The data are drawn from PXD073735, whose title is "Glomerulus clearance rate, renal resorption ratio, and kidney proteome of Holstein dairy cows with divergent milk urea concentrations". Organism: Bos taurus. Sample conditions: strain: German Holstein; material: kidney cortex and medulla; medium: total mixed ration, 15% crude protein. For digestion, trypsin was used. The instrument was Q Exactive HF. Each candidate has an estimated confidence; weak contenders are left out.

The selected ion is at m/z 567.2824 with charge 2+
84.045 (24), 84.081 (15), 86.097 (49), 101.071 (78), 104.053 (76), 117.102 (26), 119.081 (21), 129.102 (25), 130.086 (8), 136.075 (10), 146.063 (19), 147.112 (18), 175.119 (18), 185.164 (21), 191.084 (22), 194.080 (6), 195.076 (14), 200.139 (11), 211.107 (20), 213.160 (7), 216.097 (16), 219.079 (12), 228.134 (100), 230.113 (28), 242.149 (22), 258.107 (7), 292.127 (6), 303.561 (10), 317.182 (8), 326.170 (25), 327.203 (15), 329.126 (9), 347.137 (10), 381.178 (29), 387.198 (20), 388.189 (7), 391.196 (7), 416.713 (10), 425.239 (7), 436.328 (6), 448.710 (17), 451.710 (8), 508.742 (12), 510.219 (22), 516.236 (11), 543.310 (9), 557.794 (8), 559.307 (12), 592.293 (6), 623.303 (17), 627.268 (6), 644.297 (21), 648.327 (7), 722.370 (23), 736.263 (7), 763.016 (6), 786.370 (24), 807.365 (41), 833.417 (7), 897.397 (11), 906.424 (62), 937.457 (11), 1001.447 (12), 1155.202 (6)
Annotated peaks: y1 at 175.119, y3 at 387.198, y4 at 516.236, y5 at 644.297, y6 at 807.365, y7 at 906.424, b2 at 228.134, b3 at 327.203, y5-NH3 at 627.268, y8-H2O++ at 508.742, b2-NH3 at 211.107, a2 at 200.139, internal-QVY at 391.196, imm. E-H2O at 84.045, imm. Q at 101.071, imm. Y at 136.075
Sequence: VQVYQEPDR, firm
Modified residues: none | Explained intensity: 38% | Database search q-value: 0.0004 | Species: Bos taurus | Measured neutral mass: 1132.550 Da
Probably mixed in: MSQYLESM(+15.99)K (2+, m/z 566.75): y1 at 147.112, b2 at 219.079, b3 at 347.137, y3 at 381.178, y4 at 510.219, y5 at 623.303, y6 at 786.370